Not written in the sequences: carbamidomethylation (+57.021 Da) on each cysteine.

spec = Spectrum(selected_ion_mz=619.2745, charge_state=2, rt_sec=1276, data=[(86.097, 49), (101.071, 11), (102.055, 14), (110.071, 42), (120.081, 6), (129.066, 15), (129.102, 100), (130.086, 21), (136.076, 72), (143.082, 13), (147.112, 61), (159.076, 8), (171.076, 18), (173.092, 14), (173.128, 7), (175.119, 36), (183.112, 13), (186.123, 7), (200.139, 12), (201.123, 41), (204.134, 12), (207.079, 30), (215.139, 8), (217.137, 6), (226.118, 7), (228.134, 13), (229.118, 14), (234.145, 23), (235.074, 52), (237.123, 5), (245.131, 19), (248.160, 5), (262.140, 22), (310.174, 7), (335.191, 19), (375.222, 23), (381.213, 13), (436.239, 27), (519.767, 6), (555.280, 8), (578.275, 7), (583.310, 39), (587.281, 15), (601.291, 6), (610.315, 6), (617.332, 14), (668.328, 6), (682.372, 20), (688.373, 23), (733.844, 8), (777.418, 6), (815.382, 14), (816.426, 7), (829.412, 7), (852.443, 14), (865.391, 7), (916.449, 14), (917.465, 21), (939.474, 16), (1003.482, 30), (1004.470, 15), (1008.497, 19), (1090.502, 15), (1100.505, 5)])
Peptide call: M[+15.9949]SSSM[+15.9949]VFTTSK
Estimated confidence: 99%
Also possible: none
Elemental formula: C50H84N12O20S2; Species: Homo sapiens; Neutral mass: 1236.534 Da; Order not fixed by the main ion series: none
Peaks accounted for: 120.081: imm. F; 129.102: y1-H2O+; 130.086: y1-NH3+; 147.112: y1+; 171.076: b2-CH4SO+; 207.079: a2+; 234.145: y2+; 235.074: b2+; 335.191: y3+; 436.239: y4+; 583.310: y5+; 682.372: y6+; 829.412: y7+; 852.443: y8-CH4SO+; 916.449: y8+; 939.474: y9-CH4SO+; 1003.482: y9+; 1090.502: y10+

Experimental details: The sample was digested using trypsin.